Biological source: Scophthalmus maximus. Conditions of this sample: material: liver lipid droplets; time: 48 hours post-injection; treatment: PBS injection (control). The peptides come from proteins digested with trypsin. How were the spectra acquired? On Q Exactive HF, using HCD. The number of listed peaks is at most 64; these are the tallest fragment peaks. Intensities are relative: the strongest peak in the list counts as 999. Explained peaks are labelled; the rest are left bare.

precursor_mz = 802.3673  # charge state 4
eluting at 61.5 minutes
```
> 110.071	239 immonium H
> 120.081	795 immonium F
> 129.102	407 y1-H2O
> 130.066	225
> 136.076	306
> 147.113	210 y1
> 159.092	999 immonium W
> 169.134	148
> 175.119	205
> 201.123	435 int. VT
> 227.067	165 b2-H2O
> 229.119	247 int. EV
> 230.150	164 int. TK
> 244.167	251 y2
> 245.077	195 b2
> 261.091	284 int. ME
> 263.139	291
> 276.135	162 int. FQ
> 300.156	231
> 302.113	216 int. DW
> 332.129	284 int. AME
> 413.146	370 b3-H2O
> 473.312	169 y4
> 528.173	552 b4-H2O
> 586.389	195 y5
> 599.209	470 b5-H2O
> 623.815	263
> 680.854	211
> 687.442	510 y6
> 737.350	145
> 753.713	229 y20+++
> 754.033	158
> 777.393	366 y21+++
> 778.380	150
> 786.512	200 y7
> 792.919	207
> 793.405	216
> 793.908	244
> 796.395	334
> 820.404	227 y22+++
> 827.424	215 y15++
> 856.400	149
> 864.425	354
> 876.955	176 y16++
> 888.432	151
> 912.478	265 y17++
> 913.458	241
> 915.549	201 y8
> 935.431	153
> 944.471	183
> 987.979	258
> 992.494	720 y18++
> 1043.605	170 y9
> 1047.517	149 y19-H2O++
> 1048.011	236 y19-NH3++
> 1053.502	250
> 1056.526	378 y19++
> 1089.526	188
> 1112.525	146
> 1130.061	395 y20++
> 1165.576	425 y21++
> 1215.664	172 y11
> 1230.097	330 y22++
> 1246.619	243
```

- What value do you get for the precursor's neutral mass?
  3205.440 Da. Working: subtract the proton mass 1.00728 from the m/z, then multiply by 4.

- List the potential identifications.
  EDWDAMEAFQC[+57.0215]AVTHAEGN[+0.9840]QEVTITKPK
P(correct): 0.95